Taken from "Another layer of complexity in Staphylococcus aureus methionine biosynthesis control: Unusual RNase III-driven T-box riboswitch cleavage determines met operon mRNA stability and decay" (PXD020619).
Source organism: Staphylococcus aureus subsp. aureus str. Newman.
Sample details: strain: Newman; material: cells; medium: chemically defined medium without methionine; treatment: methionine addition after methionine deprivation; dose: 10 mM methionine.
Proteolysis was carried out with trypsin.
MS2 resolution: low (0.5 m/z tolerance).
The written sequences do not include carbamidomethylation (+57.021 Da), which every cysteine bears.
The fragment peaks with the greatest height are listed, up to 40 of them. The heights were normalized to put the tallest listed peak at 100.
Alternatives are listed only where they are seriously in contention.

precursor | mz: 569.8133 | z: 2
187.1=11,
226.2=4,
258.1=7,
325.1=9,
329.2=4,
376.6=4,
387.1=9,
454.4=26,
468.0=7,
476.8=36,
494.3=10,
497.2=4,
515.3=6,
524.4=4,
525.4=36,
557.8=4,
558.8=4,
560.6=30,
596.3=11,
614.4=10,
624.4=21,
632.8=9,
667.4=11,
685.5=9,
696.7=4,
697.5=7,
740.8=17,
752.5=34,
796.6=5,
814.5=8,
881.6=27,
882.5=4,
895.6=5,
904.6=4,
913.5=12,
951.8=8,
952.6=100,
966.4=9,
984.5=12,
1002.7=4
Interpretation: SVAEQVAEVAK[Label:13C(6)15N(2)] (prob. 99%)
Molecular formula: C42[13C]6H83N11[15N]2O18 | Explained intensity: 85% | Protein: Uridylate kinase (pyrH, A6QGF8)
Fragment ions:
187.1=11 [b2],
226.2=4 [y2],
258.1=7 [b3],
325.1=9 [y3],
329.2=4 [unknown],
376.6=4 [unknown],
387.1=9 [b4],
454.4=26 [y4],
468.0=7 [y9-H2O++],
476.8=36 [y9++],
494.3=10 [unknown],
497.2=4 [b5-H2O],
515.3=6 [b5],
524.4=4 [unknown],
525.4=36 [y5],
557.8=4 [unknown],
558.8=4 [unknown],
560.6=30 [precursor-H2O++],
596.3=11 [b6-H2O],
614.4=10 [b6],
624.4=21 [y6],
632.8=9 [unknown],
667.4=11 [b7-H2O],
685.5=9 [b7],
696.7=4 [unknown],
697.5=7 [unknown],
740.8=17 [unknown],
752.5=34 [y7],
796.6=5 [b8-H2O],
814.5=8 [b8],
881.6=27 [y8],
882.5=4 [y8 13C],
895.6=5 [b9-H2O],
904.6=4 [unknown],
913.5=12 [b9],
951.8=8 [unknown],
952.6=100 [y9],
966.4=9 [b10-H2O],
984.5=12 [b10],
1002.7=4 [unknown]